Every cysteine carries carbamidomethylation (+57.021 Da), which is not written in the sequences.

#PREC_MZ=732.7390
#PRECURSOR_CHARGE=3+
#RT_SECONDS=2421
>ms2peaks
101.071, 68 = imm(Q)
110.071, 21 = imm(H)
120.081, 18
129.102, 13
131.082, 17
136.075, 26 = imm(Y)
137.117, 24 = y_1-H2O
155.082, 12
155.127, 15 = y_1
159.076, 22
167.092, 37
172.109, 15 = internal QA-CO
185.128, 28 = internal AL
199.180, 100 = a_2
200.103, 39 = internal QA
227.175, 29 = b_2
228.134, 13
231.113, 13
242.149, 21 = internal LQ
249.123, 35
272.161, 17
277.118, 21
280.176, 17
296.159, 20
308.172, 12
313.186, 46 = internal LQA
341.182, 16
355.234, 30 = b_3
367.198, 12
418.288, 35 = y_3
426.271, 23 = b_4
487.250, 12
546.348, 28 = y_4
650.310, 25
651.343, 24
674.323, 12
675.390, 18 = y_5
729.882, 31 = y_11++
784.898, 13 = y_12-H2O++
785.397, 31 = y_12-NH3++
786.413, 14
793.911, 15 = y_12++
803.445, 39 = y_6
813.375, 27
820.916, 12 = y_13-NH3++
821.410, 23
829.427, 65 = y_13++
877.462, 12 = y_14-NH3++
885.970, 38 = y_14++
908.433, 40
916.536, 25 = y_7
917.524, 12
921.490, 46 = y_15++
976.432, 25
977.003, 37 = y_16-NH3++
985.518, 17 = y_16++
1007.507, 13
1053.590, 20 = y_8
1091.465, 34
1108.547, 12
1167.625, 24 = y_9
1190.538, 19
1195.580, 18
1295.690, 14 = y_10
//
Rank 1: LLQALAQYQNHLQEQPR(+10.01)K(+8.01)
Assignment confidence: high
Modifications: a heavy SILAC label on R17 and a heavy SILAC label on K18; Cleavages seen: 15 of 17; Protein match: Myb-binding protein 1A (MYBBP1A, Q9BQG0); Protein's organism: Homo sapiens

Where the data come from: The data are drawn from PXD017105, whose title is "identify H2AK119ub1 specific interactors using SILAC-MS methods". organism=Homo sapiens. Sample details: strain: HEK293T; material: nuclear extract pull-down; extract: mononucleosome pull-down, in-gel digest; bait: H2AK119ub1 mononucleosome and unmodified H2A mononucleosome mixed. Digest: trypsin. Fragmentation was carried out by HCD, with Q Exactive as the instrument.